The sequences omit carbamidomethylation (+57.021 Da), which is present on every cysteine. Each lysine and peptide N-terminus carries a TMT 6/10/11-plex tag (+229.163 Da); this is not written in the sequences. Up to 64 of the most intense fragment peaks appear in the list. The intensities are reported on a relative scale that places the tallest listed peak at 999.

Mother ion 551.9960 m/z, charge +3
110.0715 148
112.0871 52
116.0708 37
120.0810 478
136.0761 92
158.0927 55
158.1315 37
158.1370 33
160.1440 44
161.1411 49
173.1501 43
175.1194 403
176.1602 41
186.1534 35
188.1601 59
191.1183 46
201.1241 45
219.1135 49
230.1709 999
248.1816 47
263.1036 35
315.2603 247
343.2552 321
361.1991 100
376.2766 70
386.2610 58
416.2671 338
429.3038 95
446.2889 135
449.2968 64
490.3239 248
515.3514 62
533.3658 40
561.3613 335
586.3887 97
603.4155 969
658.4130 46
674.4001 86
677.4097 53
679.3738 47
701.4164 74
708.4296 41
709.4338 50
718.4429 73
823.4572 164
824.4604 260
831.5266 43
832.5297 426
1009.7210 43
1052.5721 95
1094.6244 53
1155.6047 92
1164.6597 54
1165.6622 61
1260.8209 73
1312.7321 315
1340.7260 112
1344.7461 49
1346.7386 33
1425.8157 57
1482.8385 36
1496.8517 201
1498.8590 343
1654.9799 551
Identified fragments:
230.17  intact tag
603.42  y3
120.08  imm. F
175.12  y1
416.27  y5^2
561.36  b3
343.26  b1
490.32  b2
315.26  a1
823.46  b5
586.39  y3-NH3
429.30  int AK
701.42  y4-NH3
718.44  y4
515.35  y2-NH3
1165.66  y8+i
158.09  y1-NH3
1164.66  y8
112.09  imm. R-NH3
219.11  int FA
191.12  int FA-CO
831.53  y5
708.43  b4
533.37  a3
263.10  int FD
Leading candidate: IFAFDLDAKR (confidence 0.99)
Calculated mass: 1652.9656 Da | Precursor mass error: +0.4 ppm | Backbone bonds with an ion: 8 of 9 | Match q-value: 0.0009 | Source protein: 28S rRNA (cytosine-C(5))-methyltransferase (NSUN5, Q96P11) | Residues the ladder does not order: A8-K9

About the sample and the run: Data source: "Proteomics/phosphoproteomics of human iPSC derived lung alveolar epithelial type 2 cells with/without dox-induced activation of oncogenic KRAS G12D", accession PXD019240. Derived from Homo sapiens. The sample: strain: iPSC line with NKX2-1 GFP and SFTPC tdTomato reporters; material: iPSC-derived alveolar epithelial type 2 cells; genotype: doxycycline-inducible KRAS G12D in AAVS1; extract: whole proteome; tmt mix: doxycycline vs vehicle. The peptides result from digestion with trypsin. Data acquired on Q Exactive HF-X. Fragment peaks have been charge-reduced to 1+ wherever their charge could be determined.